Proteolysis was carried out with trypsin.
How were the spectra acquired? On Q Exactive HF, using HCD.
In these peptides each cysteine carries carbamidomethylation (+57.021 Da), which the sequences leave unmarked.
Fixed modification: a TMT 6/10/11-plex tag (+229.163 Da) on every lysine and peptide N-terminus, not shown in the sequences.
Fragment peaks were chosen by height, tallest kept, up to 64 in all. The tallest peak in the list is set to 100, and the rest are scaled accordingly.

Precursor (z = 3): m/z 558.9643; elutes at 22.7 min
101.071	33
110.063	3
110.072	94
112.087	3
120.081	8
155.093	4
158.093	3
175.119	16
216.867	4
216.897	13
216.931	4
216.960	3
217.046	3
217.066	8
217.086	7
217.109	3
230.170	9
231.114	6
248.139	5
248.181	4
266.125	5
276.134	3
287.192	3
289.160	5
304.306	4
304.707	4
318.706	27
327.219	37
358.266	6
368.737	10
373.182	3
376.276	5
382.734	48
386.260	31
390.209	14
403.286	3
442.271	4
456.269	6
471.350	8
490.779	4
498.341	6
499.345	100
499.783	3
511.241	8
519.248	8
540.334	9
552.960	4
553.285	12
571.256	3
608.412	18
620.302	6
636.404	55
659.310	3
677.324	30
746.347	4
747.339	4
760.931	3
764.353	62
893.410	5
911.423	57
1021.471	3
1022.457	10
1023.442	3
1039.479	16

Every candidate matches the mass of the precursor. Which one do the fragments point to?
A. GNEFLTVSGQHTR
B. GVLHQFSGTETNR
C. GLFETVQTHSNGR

B. Series b and y, matched ions: 2 for A, 17 for B and 3 for C.

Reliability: very high, 99%
Peak identities:
m/z 499.345: b3
m/z 110.072: imm. H
m/z 764.353: y7
m/z 911.423: y8
m/z 636.404: b4
m/z 382.734: b5^2+
m/z 101.071: imm. Q
m/z 386.260: b2
m/z 677.324: y6
m/z 318.706: b4^2+
m/z 608.412: a4
m/z 175.119: y1
m/z 1039.479: y9
m/z 390.209: y3
m/z 553.285: prec-NH3^3+
m/z 1022.457: y9-NH3
m/z 230.170: whole tag
m/z 511.241: y9-H2O^2+
m/z 471.350: a3
m/z 120.081: imm. F
m/z 519.248: y4
m/z 620.302: y5
m/z 358.266: a2
m/z 456.269: b6^2+
m/z 266.125: int HQ
m/z 893.410: y8-H2O
m/z 248.139: int QF-CO
m/z 289.160: y2
m/z 490.779: b7-H2O^2+
m/z 552.960: prec-H2O^3+
m/z 746.347: y7-H2O
m/z 287.192: b1
m/z 499.783: b7^2+
m/z 112.087: imm. R-NH3
m/z 158.093: y1-NH3
m/z 1021.471: y9-H2O
m/z 276.134: int QF
m/z 659.310: y6-H2O
m/z 373.182: y3-NH3